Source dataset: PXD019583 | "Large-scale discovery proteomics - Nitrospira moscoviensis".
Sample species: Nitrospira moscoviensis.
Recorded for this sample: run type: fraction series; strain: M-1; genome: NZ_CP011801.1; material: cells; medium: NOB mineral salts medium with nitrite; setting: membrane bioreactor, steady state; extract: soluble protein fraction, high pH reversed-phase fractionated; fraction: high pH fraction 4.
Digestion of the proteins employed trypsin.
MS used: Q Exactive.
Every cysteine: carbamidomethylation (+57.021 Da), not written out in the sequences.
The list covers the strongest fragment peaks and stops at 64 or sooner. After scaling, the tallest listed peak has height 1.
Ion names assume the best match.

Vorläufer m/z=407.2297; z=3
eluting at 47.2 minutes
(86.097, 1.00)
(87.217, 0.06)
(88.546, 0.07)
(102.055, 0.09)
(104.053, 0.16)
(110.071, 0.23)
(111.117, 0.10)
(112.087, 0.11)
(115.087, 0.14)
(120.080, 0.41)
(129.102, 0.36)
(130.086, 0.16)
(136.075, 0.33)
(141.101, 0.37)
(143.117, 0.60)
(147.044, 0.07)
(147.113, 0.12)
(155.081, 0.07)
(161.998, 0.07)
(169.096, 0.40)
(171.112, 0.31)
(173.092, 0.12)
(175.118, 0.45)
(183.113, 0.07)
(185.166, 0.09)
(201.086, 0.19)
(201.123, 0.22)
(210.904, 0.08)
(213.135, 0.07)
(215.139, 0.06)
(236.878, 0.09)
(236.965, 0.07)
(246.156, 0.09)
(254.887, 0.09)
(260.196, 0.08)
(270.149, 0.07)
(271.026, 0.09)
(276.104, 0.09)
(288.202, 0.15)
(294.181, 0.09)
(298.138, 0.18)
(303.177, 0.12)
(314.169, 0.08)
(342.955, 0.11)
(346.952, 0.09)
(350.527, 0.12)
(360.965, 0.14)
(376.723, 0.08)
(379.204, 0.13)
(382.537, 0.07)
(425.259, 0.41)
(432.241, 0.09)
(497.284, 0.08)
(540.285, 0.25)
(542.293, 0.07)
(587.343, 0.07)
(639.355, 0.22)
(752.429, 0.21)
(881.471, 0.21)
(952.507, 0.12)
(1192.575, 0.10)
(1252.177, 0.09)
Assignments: y1 = 175.118; y2 = 288.202; y3 = 425.259; y3^2 = 213.135; y4 = 540.285; y5 = 639.355; y6 = 752.429; y6^2 = 376.723; y7 = 881.471; y8 = 952.507; y9^3 = 350.527; b2 = 171.112; y7-18^2 = 432.241; a2 = 143.117; int AP-28 = 141.101; int AP = 169.096; int AE-28 = 173.092; int AE = 201.086; int PAE = 298.138; int AEI = 314.169; imm. L/I = 86.097; imm. E = 102.055; imm. H = 110.071; imm. R-17 = 112.087
Leading candidate: VAPAEIVN(+0.98)HLR [0.99]
Elemental formula: C54H90N16O16
Precursor error: -3.9 ppm
Bond coverage: 9 of 10
From protein: Proline--tRNA ligase (proS, A0A0K2GAC6)
Location: 550-560